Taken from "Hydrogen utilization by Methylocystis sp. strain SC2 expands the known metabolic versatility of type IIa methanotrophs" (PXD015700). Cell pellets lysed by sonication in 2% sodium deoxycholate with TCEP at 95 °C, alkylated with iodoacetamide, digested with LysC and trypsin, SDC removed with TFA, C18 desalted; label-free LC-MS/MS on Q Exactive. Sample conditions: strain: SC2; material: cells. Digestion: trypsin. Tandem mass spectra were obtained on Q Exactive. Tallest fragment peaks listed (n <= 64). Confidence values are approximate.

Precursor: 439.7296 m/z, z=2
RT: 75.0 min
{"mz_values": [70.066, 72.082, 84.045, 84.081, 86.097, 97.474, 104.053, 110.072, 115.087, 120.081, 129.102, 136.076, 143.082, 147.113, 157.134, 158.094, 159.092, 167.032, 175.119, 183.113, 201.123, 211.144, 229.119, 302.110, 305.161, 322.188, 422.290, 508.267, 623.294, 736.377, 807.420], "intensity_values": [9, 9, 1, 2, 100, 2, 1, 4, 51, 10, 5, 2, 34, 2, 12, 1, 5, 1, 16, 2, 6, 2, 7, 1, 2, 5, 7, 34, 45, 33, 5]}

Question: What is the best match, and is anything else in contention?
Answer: AALDWFR (prob. 0.99)

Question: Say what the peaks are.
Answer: 175.119 y1 +R, 322.188 y2 +F, 508.267 y3 +W, 623.294 y4 +D, 736.377 y5 +L, 807.420 y6 +A, 143.082 b2 +AA, 158.094 y1-NH3, 305.161 y2-NH3, 115.087 a2, 201.123 internal LD-CO, 229.119 internal LD, 86.097 L/I immonium, 120.081 F immonium, 159.092 W immonium

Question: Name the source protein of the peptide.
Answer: UvrABC system protein A (uvrA, A0A3G8M435, Methylocystis rosea), residues 477 to 483.